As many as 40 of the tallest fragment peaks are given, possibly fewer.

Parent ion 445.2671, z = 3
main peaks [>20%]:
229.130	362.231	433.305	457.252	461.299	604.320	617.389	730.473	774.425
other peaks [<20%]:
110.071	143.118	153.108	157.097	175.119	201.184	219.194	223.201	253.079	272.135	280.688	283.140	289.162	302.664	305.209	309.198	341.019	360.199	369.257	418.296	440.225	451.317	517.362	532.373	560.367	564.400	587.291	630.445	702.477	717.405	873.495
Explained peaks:
y1 +R	175.119
y2 +N	289.162
y3 +A	360.199
y4 +P	457.252
y4 2+	229.130
y5 +F	604.320
y5 2+	302.664
y6 +I	717.405
y7 +G	774.425
y8 +V	873.495
b1 +[iTRAQ8plex]-G	362.231
b2 +V	461.299
b3 +V	560.367
b4 +G	617.389
b5 +I	730.473
y2-NH3	272.135
y4-NH3	440.225
y5-NH3	587.291
a2	433.305
a3	532.373
a5	702.477
VG internal	157.097
PAN internal	283.140
Candidate peptides:
- [iTRAQ8plex]-GVVGIFPANR [very high]
Molecular formula: C54[13C]7H100N17[15N]O15
Calculated monoisotopic mass: 1332.7821 Da
Matched intensity: 87%
Backbone bonds with an ion: 9 of 9
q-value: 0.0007
From protein: Methionine synthase (PTTT1_LOCUS31673, A0A8J9X531)
Position in protein: 382-391
Species: Phaeodactylum tricornutum
Precursor neutral mass: 1332.779 Da
Order not fixed by the main ion series: none

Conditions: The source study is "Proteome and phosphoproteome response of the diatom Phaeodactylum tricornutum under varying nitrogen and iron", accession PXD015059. Sampled organism(s): Phaeodactylum tricornutum. Experimental condition: material: cells. Proteins were subjected to digestion with trypsin. Spectra from LTQ Orbitrap Velos.